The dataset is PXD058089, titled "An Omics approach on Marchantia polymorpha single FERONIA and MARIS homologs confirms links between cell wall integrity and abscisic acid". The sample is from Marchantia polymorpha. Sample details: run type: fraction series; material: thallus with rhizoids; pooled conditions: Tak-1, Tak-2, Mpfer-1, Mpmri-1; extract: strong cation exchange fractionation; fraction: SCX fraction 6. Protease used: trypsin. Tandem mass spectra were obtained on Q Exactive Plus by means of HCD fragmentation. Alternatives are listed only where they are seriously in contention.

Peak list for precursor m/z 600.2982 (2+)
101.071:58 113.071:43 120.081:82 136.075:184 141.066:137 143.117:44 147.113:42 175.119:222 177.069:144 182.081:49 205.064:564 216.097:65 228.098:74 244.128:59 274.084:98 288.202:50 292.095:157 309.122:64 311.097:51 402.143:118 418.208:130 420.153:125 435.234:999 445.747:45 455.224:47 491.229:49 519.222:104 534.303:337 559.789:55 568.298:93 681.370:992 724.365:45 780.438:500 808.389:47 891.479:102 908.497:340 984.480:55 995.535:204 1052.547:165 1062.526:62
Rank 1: M[Oxidation]GSQVFVPYR
Assignment confidence: near certain, 99%
Runners-up: none in contention
Molecular formula: C54H82N14O15S
Calculated mass: 1198.5805 Da
Intensity explained: 90%
Backbone bonds with an ion: 8 of 9
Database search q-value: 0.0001
Protein match: NAD-dependent epimerase/dehydratase domain-containing protein (AXG93_392s1180, A0A176WRN6)
Taxon: Marchantia polymorpha
Order not fixed by the main ion series: P8-Y9
Interpreted peaks:
101.071 58 imm. Q
113.071 43 ?
120.081 82 imm. F
136.075 184 imm. Y
141.066 137 b2-CH4SO
143.117 44 ?
147.113 42 ?
175.119 222 y1
177.069 144 a2
182.081 49 ?
205.064 564 b2
216.097 65 internal-SQ
228.098 74 b3-CH4SO
244.128 59 ?
274.084 98 b3-H2O
288.202 50 ?
292.095 157 b3
309.122 64 ?
311.097 51 ?
402.143 118 b4-H2O
418.208 130 y3-NH3
420.153 125 b4
435.234 999 y3
445.747 45 ?
455.224 47 b5-CH4SO
491.229 49 a5
519.222 104 b5
534.303 337 y4
559.789 55 ?
568.298 93 parent-CH4SO^2+
681.370 992 y5
724.365 45 ?
780.438 500 y6
808.389 47 ?
891.479 102 y7-NH3
908.497 340 y7
984.480 55 ?
995.535 204 y8
1052.547 165 y9
1062.526 62 ?